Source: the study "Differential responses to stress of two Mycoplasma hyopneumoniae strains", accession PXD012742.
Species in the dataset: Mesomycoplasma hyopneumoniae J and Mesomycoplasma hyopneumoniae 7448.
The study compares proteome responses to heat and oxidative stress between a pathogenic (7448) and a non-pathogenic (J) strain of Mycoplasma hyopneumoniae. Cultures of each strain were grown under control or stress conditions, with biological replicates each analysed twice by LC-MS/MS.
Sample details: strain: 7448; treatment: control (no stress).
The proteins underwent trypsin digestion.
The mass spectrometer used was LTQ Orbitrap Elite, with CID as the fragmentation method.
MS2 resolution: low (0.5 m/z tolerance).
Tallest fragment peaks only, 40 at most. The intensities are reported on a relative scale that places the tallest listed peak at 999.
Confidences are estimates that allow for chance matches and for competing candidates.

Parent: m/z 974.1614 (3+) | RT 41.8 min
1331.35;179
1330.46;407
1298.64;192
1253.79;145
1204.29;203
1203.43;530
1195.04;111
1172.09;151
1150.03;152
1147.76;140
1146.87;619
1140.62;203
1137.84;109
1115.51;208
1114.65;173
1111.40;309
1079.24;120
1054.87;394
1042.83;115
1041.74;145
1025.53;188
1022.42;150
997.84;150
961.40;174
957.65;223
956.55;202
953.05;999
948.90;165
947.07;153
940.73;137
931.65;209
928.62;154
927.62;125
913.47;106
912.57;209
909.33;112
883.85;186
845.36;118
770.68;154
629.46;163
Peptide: ANSDKIALNNIGAVTNALDLMM(+15.99)EKDSR (tentative); alternatively ANSDKIALNNIGAVTNALDLM(+15.99)MEKDSR (tentative)
Too few site-determining ions to place the modification firmly.
From protein: Pyruvate dehydrogenase (pdhB, Q4AAL7); Taxon: Mesomycoplasma hyopneumoniae; Measured neutral mass: 2919.462 Da
Fragment matches under the best match: 629.46 is b6, 770.68 is y13^2, 845.36 is y23^3, 883.85 is y24^3 or y16^2, 912.57 is y7, 913.47 is y7 iso1, 927.62 is b9, 940.73 is y17^2, 948.90 is b19^2, 997.84 is y18^2, 1025.53 is y8, 1041.74 is b10, 1042.83 is b10 iso1, 1054.87 is y19^2, 1111.40 is y20^2, 1137.84 is y21-18^2 or b11-17, 1140.62 is y9, 1146.87 is y21^2, 1203.43 is y22^2, 1253.79 is y10, 1330.46 is b25^2